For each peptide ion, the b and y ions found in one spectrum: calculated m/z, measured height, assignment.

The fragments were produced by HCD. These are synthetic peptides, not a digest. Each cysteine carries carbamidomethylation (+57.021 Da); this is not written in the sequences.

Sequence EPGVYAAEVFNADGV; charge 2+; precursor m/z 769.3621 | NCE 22
118.086  5% y1
175.108  31% y2
290.135  33% y3
361.172  26% y4
475.215  23% y5
546.256  6% b5
617.293  13% b6
622.283  32% y6
688.330  24% b7
721.352  17% y7
817.373  37% b8
916.441  100% b9
1063.510  56% b10
1177.552  28% b11
1248.589  35% b12
1363.616  15% b13

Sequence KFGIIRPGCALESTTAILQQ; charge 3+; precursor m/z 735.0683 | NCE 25
147.076  79% y1
275.135  42% y2
276.171  1% b2
388.219  24% y3
501.303  4% y4
559.360  1% b5
572.340  1% y5
607.347  1% b11++
671.869  2% b12++
673.388  1% y6
715.385  1% b13++
765.909  4% b14++
816.432  10% b15++
851.951  67% b16++
879.464  1% y16++
908.493  100% b17++
965.035  64% b18++
1029.064  43% b19++
1029.566  49% b9

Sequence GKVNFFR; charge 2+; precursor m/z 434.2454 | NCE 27
175.119  8% y1
186.124  55% b2
285.192  17% b3
322.187  7% y2
341.687  1% y5++
399.235  1% b4
405.735  13% y6++
469.256  14% y3
546.303  1% b5
583.299  67% y4
682.367  100% y5
693.372  1% b6

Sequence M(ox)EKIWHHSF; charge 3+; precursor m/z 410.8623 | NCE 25
166.086  100% y1
253.118  49% y2
264.122  8% y4++
277.085  15% b2
352.675  11% b5++
357.161  12% y5++
405.180  45% b3
413.703  60% y6++
421.205  6% b6++
477.751  24% y7++
489.734  27% b7++
518.264  23% b4
527.236  54% y4
533.250  75% b8++
713.315  22% y5
826.399  10% y6
841.403  29% b6